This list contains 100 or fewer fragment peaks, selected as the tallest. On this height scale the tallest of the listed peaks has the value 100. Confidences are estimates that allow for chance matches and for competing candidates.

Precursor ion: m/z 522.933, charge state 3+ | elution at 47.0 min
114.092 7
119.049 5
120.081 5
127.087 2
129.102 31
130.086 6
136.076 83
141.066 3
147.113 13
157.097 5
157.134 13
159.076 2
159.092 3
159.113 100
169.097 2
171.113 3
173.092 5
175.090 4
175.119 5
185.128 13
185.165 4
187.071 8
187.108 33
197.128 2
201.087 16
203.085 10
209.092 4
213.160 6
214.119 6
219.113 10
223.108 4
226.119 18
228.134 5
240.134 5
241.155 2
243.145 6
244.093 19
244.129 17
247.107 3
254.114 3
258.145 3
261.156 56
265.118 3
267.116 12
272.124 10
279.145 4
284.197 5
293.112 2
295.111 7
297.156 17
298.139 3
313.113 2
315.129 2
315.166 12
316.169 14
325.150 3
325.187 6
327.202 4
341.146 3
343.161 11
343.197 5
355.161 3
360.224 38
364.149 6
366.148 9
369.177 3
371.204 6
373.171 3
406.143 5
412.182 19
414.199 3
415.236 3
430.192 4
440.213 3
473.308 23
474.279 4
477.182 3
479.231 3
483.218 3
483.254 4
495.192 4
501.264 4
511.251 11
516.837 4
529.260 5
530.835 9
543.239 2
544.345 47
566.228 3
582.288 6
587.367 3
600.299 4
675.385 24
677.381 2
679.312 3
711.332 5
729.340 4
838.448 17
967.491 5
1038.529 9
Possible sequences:
1. SVADGVAEYMAIVNK - 99%
Modified residues: none
Calculated monoisotopic mass: 1565.7759 Da
Share of listed intensity explained: 81%
Backbone bonds with an ion: 13 of 14
Species: Aliivibrio salmonicida
Order not fixed by the main ion series: S1-V2
Peak labels: 147.113 y1 | 261.156 y2 | 360.224 y3 | 473.308 y4 | 544.345 y5 | 675.385 y6 | 838.448 y7 | 967.491 y8 | 1038.529 y9 | 187.108 b2 | 258.145 b3 | 373.171 b4 | 430.192 b5 | 529.260 b6 | 600.299 b7 | 729.340 b8 | 129.102 y1-H2O | 130.086 y1-NH3 | 243.145 y2-H2O | 244.129 y2-NH3 | 343.197 y3-NH3 | 169.097 b2-H2O | 240.134 b3-H2O | 355.161 b4-H2O | 412.182 b5-H2O | 511.251 b6-H2O | 582.288 b7-H2O | 711.332 b8-H2O | 159.113 a2 | 501.264 a6 | 157.097 int GV | 157.134 int AI-CO | 159.076 int AD-CO | 171.113 int VA | 173.092 int AE-CO | 175.090 int MA-CO | 185.128 int AI | 185.165 int IV-CO | 187.071 int AD | 201.087 int AE | 203.085 int MA | 213.160 int IV | 214.119 int VN | 228.134 int GVA | 244.093 int ADG | 265.118 int EY-CO | 267.116 int YM-CO | 272.124 int DGV | 284.197 int AIV | 293.112 int EY | 295.111 int YM | 316.169 int MAI | 327.202 int IVN | 343.161 int VADG | 364.149 int AEY | 366.148 int YMA | 415.236 int MAIV | 479.231 int YMAI | 495.192 int AEYM | 136.076 immonium Y

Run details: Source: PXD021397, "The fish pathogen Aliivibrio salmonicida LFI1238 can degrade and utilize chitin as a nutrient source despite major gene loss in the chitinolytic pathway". Organism(s): Aliivibrio salmonicida LFI1238. Conditions of this sample: strain: LFI1238; medium: minimal medium with 1% beta-chitin as sole carbon source; time: mid-exponential phase. Digested with trypsin. MS instrument: Q Exactive | fragmentation: HCD.